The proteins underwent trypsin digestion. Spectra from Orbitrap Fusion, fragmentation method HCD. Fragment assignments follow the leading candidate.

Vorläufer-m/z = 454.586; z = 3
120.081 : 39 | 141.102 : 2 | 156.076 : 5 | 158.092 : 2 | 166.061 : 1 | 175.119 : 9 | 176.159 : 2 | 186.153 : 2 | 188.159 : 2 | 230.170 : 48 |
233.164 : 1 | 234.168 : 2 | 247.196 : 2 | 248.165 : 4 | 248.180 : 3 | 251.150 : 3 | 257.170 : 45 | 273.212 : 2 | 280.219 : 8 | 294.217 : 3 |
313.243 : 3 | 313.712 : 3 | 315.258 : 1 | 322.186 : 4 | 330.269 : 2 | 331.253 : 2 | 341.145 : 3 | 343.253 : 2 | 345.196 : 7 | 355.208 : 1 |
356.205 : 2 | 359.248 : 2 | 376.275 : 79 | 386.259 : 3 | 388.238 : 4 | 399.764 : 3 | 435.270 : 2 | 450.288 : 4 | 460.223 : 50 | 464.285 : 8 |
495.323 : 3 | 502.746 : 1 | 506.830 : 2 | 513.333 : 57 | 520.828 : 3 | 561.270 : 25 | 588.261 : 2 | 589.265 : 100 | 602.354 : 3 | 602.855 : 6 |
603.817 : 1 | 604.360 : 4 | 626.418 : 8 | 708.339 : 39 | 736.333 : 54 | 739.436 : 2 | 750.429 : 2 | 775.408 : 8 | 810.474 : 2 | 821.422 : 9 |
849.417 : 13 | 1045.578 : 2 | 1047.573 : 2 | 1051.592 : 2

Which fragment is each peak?
120.08 (Imm-F); 230.17 (intact tag); 251.15 (LH internal); 257.17 (y2++); 313.71 (y3++); 345.20 (b1+); 359.25 (y1-NH3+); 376.28 (y1+); 460.22 (b2+); 495.32 (y2-H2O+); 513.33 (y2+); 561.27 (a3+); 589.27 (b3+); 626.42 (y3+); 708.34 (a4+); 736.33 (b4+); 821.42 (a5+); 849.42 (b5+)

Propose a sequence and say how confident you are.
1. [TMT6plex]-DDEFLHK[TMT6plex], near certain, 99%

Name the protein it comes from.
LD14179p (Dmel\CG17249, Q9W0B6), residues 124 to 130.

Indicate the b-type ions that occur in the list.
b1, b2, b3, b4 and b5.